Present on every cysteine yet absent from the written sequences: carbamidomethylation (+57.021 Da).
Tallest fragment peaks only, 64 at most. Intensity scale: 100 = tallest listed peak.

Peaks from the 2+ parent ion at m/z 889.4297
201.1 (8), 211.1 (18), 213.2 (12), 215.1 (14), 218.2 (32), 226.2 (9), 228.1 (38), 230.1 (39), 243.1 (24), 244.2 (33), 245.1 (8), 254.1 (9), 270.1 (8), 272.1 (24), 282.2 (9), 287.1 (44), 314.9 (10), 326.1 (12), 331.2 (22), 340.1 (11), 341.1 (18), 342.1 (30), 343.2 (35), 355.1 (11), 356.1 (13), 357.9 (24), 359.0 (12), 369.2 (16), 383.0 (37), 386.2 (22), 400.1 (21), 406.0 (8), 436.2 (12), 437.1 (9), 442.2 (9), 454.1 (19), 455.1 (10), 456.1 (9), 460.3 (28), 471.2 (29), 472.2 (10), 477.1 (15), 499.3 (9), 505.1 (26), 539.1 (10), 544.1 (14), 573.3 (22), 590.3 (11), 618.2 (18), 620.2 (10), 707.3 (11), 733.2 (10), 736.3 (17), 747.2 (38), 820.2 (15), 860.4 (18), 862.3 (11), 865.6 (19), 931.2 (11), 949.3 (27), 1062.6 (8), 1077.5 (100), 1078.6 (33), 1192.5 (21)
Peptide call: LNDGVSDPDEYLEIAK, almost certain
Calculated monoisotopic mass: 1776.8418 Da
Precursor mass error: +1.7 ppm
Share of listed intensity explained: 40%
Stretches of unproven order: L1-N2, P8-D9, A15-K16
Annotation:
218.2	y_2+ +AK
331.2	y_3+ +I
460.3	y_4+ +E
573.3	y_5+ +L
736.3	y_6+ +Y
865.6	y_7+ +E
1077.5	y_9+ +PD
1192.5	y_10+ +D
228.1	b_2+ +LN
343.2	b_3+ +D
400.1	b_4+ +G
499.3	b_5+ +V
201.1	y_2-NH3+
211.1	b_2-NH3+
326.1	b_3-NH3+
383.0	b_4-NH3+
471.2	a_5+
1078.6	y_9+ iso1

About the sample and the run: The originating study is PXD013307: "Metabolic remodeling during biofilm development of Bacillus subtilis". The sample under study is from Bacillus subtilis subsp. subtilis NCIB 3610 = ATCC 6051 = DSM 10. Sample conditions: strain: NCIB 3610; material: pellicle biofilm cells; time: 28 h. Digestion was done with trypsin. MS/MS fragmentation: HCD. Fragment tolerance: 0.5 m/z.